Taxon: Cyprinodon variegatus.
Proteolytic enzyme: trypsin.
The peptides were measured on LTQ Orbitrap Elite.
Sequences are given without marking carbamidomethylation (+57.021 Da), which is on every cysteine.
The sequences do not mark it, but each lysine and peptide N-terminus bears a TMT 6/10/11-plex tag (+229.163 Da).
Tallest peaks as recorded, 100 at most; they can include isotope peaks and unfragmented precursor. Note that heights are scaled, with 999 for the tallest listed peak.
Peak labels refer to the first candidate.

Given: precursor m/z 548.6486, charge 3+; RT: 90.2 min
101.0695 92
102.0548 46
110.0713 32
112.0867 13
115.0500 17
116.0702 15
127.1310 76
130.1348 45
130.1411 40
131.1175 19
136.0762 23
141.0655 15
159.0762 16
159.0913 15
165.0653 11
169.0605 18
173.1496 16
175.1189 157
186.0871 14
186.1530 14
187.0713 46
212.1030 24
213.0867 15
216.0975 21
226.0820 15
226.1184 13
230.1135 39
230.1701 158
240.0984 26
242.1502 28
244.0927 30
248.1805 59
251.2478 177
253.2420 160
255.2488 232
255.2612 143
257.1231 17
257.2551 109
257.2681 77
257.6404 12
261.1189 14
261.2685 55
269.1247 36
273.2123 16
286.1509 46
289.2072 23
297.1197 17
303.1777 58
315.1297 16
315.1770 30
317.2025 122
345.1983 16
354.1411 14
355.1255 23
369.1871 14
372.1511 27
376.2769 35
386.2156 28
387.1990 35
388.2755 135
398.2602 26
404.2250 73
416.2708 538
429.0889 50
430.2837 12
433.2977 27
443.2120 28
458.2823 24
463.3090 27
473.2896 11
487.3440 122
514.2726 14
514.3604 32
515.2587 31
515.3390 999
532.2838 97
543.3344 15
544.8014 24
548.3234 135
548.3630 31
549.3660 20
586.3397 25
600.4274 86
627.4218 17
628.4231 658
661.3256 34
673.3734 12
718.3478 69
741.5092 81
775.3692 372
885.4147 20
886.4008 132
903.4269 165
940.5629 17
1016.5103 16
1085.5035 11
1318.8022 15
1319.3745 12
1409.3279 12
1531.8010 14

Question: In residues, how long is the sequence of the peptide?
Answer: Number of residues: 13.

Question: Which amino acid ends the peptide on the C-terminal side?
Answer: R (arginine).

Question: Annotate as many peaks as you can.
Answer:
* 175.1189 = y(1) +R
* 303.1777 = y(2) +Q
* 404.2250 = y(3) +T
* 532.2838 = y(4) +Q
* 661.3256 = y(5) +E
* 718.3478 = y(6) +G
* 775.3692 = y(7) +G
* 903.4269 = y(8) +Q
* 1016.5103 = y(9) +L
* 317.2025 = b(1) +S
* 416.2708 = b(2) +V
* 515.3390 = b(3) +V
* 628.4231 = b(4) +L
* 741.5092 = b(5) +L
* 286.1509 = y(2)-NH3
* 386.2156 = y(3)-H2O
* 387.1990 = y(3)-NH3
* 514.2726 = y(4)-H2O
* 515.2587 = y(4)-NH3
* 257.6404 = y(4)-H2O++
* 885.4147 = y(8)-H2O
* 886.4008 = y(8)-NH3
* 443.2120 = y(8)-H2O++
* 398.2602 = b(2)-H2O
* 289.2072 = a(1)
* 388.2755 = a(2)
* 487.3440 = a(3)
* 600.4274 = a(4)
* 115.0500 = int(GG)
* 159.0762 = int(GE-CO)
* 169.0605 = int(GE-H2O)
* 186.0871 = int(QG)
* 187.0713 = int(GE)
* 212.1030 = int(QT-H2O)
* 226.0820 = int(GGE-H2O)
* 230.1135 = int(QT)
* 242.1502 = int(LQ)
* 244.0927 = int(GGE)
* 297.1197 = int(GEQ-H2O)
* 315.1297 = int(GEQ)
* 372.1511 = int(QGGE)
* 101.0695 = Imm-Q
* 102.0548 = Imm-E
* 112.0867 = Imm-R-NH3
* 230.1701 = cleaved tag
* 127.1310 = tag reporter
* 130.1348 = tag reporter
* 130.1411 = tag reporter

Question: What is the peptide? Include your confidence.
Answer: SVVLLQGGEQTQR, probability 0.99

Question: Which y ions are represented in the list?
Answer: y1, y2, y3, y4, y5, y6, y7, y8 and y9.

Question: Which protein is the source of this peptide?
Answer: Xaa-Pro dipeptidase (A0A3Q2CCY3), residues 55 to 67; it is shared, with other genes numbering 1.

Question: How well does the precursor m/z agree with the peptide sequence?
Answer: The deviation from the calculated m/z of 548.6475 is +2.1 ppm.